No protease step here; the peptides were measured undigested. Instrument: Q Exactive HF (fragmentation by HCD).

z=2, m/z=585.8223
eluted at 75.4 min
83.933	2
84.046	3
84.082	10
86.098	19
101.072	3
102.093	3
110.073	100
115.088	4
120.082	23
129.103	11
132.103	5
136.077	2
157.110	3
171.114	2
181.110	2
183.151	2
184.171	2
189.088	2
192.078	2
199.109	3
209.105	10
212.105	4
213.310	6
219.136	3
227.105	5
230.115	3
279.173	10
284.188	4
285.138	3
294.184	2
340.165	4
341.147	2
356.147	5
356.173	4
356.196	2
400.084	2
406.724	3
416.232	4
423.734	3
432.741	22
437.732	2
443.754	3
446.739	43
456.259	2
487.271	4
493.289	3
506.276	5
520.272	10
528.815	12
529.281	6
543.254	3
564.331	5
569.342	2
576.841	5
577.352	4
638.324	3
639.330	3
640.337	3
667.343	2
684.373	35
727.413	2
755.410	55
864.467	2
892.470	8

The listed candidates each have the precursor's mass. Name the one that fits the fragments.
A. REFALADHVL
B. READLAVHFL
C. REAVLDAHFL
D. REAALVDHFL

C
Count of matched b and y ions: 2 for A, 7 for B, 11 for C and 7 for D.

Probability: 0.99
Matched peaks:
132.103 → y1
279.173 → y2
416.232 → y3
487.271 → y4
456.259 → b4
569.342 → b5
684.373 → b6
755.410 → b7
892.470 → b8
446.739 → b8²⁺
520.272 → b9²⁺
340.165 → b3-NH3
667.343 → b6-NH3
437.732 → b8-H2O²⁺
727.413 → a7
864.467 → a8
171.114 → AV internal
181.110 → AH-CO internal
209.105 → AH internal
285.138 → HF internal
356.173 → AHF internal
84.046 → E-H2O immonium
86.098 → L/I immonium
110.073 → H immonium
120.082 → F immonium